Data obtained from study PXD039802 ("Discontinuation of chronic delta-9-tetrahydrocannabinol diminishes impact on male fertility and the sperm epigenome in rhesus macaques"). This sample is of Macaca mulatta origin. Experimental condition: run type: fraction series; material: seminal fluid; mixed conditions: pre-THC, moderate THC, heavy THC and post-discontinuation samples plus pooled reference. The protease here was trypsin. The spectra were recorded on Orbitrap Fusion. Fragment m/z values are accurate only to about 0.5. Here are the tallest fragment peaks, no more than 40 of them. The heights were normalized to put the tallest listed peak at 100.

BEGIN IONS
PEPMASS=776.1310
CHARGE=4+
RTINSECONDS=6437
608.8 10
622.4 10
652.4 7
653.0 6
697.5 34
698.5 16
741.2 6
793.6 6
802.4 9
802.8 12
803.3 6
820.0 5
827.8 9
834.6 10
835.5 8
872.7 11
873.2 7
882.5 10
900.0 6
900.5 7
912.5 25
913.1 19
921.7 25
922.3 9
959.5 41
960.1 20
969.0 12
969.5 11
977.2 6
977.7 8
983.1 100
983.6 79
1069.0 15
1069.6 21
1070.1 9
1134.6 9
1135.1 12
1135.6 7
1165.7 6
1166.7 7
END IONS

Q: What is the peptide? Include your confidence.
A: [TMTpro]-SDDFLLGNHGYDNALAEMHPIFLAH (confidence 0.99)

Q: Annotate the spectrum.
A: {"622.4": "b3", "652.4": "b9^2+", "697.5": "y6", "698.5": "y6 13C", "802.8": "b19^3+", "820.0": "b12^2+", "827.8": "y22^3+", "834.6": "y7", "872.7": "b21^3+", "882.5": "b5", "900.0": "y16^2+", "912.5": "b14^2+", "921.7": "b22^3+", "959.5": "b23^3+", "977.7": "b6-18", "983.1": "b24^3+", "1069.0": "b17^2+", "1134.6": "b18^2+", "1165.7": "y10", "1166.7": "b8"}

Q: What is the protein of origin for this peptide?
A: Ectonucleotide pyrophosphatase/phosphodiesterase family member 5 (ENPP5, G7MPH5), residues 331 to 355.

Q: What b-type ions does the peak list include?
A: b3, b5, b8, b9, b12, b14, b17, b18, b19, b21, b22, b23 and b24.

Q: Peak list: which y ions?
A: y6, y7, y10, y16 and y22.